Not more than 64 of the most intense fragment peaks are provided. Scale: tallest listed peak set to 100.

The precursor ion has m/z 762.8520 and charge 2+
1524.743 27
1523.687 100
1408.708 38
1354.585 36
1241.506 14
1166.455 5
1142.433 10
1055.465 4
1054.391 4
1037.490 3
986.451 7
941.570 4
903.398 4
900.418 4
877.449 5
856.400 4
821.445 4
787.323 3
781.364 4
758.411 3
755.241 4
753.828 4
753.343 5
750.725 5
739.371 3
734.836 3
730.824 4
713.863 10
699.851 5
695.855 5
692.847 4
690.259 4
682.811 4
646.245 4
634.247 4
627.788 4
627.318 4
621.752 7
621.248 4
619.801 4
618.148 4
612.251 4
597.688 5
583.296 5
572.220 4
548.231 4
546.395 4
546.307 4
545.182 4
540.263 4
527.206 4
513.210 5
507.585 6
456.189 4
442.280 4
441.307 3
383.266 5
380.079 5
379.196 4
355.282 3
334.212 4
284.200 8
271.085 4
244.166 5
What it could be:
1. GLIVY[Phospho]C[Carbamidomethyl]VTS[Phospho]PKK (high)
2. GLIVY[Phospho]C[Carbamidomethyl]VT[Phospho]SPKK (very low)
The doubt is over which residue is modified.
Modified residues: phosphorylation on Y5, carbamidomethylation on C6 and phosphorylation on S9
Backbone bonds with an ion: 5 of 11
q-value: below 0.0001
Protein match: Rap guanine nucleotide exchange factor 6 (RAPGEF6, Q8TEU7)
Position in protein: 1486-1497
Taxon: Homo sapiens
Measured neutral mass: 1523.689 Da
Assigned peaks for the leading candidate:
1524.743 27 (unassigned)
1523.687 100 (unassigned)
1408.708 38 (unassigned)
1354.585 36 (y10)
1241.506 14 (y9)
1166.455 5 (unassigned)
1142.433 10 (y8)
1055.465 4 (b9-H3PO4)
1054.391 4 (unassigned)
1037.490 3 (unassigned)
986.451 7 (b8)
941.570 4 (unassigned)
903.398 4 (unassigned)
900.418 4 (unassigned)
877.449 5 (unassigned)
856.400 4 (unassigned)
821.445 4 (unassigned)
787.323 3 (unassigned)
781.364 4 (unassigned)
758.411 3 (unassigned)
755.241 4 (unassigned)
753.828 4 (unassigned)
753.343 5 (unassigned)
750.725 5 (unassigned)
739.371 3 (y6)
734.836 3 (unassigned)
730.824 4 (unassigned)
713.863 10 (precursor-H3PO4²⁺)
699.851 5 (unassigned)
695.855 5 (unassigned)
692.847 4 (unassigned)
690.259 4 (unassigned)
682.811 4 (unassigned)
646.245 4 (unassigned)
634.247 4 (unassigned)
627.788 4 (unassigned)
627.318 4 (unassigned)
621.752 7 (unassigned)
621.248 4 (y9²⁺)
619.801 4 (unassigned)
618.148 4 (unassigned)
612.251 4 (y9-H2O²⁺)
597.688 5 (unassigned)
583.296 5 (unassigned)
572.220 4 (unassigned)
548.231 4 (unassigned)
546.395 4 (unassigned)
546.307 4 (unassigned)
545.182 4 (unassigned)
540.263 4 (unassigned)
527.206 4 (unassigned)
513.210 5 (unassigned)
507.585 6 (unassigned)
456.189 4 (internal IVY[Phospho])
442.280 4 (unassigned)
441.307 3 (unassigned)
383.266 5 (b4)
380.079 5 (unassigned)
379.196 4 (unassigned)
355.282 3 (unassigned)
334.212 4 (unassigned)
284.200 8 (b3)
271.085 4 (unassigned)
244.166 5 (unassigned)

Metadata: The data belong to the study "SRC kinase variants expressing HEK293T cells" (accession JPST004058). The sample under study is from Homo sapiens. Experimental condition: strain: HEK293T; material: cell lysate; extract: TiO2 phosphopeptide enrichment. Enzyme used for proteolysis: trypsin.